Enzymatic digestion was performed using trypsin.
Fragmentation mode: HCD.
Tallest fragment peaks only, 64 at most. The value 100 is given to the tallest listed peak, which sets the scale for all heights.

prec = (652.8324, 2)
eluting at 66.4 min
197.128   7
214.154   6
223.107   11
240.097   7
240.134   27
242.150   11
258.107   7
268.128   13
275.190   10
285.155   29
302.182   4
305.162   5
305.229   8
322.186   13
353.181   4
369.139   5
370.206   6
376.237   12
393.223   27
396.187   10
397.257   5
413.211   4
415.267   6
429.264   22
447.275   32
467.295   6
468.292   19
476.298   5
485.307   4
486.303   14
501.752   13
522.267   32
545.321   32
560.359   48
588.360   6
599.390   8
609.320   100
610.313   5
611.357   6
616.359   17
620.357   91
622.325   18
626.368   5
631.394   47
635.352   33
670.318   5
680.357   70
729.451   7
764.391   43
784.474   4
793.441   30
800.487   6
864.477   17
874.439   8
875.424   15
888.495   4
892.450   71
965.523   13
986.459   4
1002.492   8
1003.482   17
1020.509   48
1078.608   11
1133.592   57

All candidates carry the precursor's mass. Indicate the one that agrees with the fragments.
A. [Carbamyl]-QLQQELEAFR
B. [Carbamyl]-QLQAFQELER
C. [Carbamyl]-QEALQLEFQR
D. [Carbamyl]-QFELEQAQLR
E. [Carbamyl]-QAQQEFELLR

A: [Carbamyl]-QLQQELEAFR. Matched b and y ions: 11 for A, 5 for B, 2 for C, 1 for D and 1 for E.

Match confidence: confident, 99%
Matched peaks: 892.450: y(7), 1133.592: y(9), 1020.509: y(8), 764.391: y(6), 635.352: y(5), 522.267: y(4), 285.155: b(2), 393.223: y(3), 1003.482: y(8)-17, 875.424: y(7)-17, 322.186: y(2), 268.128: b(2)-17, 501.752: y(8)-18^2, 396.187: b(3)-17, 874.439: y(7)-18, 1002.492: y(8)-18, 370.206: internal-LQQ, 305.162: y(2)-17, 670.318: b(5), 413.211: b(3)